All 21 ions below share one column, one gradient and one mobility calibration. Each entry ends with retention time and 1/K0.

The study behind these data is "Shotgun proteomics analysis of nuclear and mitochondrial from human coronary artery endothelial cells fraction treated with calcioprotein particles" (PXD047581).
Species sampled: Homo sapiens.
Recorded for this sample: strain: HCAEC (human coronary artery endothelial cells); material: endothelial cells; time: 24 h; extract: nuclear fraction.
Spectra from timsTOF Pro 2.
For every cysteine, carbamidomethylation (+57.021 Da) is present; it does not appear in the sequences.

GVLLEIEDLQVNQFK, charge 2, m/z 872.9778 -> 1/K0 1.112, RT 46.7 min
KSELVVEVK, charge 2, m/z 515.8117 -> 1/K0 0.871, RT 12.7 min
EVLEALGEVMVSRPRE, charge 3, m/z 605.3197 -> 1/K0 0.926, RT 37.2 min
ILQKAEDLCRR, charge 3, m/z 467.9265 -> 1/K0 0.802, RT 9.6 min
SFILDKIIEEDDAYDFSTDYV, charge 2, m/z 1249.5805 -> 1/K0 1.310, RT 51.7 min
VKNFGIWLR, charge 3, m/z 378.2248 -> 1/K0 0.743, RT 27.3 min
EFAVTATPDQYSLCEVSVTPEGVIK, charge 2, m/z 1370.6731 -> 1/K0 1.355, RT 45.2 min
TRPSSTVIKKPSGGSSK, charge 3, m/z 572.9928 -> 1/K0 0.897, RT 7.0 min
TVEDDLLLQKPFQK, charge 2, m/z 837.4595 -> 1/K0 1.122, RT 31.5 min
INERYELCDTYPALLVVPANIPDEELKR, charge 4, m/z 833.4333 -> 1/K0 1.084, RT 45.4 min
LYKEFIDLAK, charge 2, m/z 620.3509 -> 1/K0 0.965, RT 27.9 min
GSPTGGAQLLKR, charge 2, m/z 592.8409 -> 1/K0 0.967, RT 10.7 min
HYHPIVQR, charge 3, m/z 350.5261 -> 1/K0 0.734, RT 7.2 min
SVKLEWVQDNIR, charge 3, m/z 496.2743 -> 1/K0 0.803, RT 27.3 min
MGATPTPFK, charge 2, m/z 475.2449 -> 1/K0 0.787, RT 16.4 min
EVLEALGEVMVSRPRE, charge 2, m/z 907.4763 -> 1/K0 1.184, RT 37.1 min
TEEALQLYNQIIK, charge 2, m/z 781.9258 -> 1/K0 1.038, RT 40.2 min
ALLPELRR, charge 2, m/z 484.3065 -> 1/K0 0.842, RT 19.9 min
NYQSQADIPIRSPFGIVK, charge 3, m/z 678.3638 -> 1/K0 0.928, RT 36.2 min
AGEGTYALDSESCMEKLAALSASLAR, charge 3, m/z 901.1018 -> 1/K0 1.149, RT 47.0 min
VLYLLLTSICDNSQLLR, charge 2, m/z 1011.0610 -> 1/K0 1.210, RT 51.6 min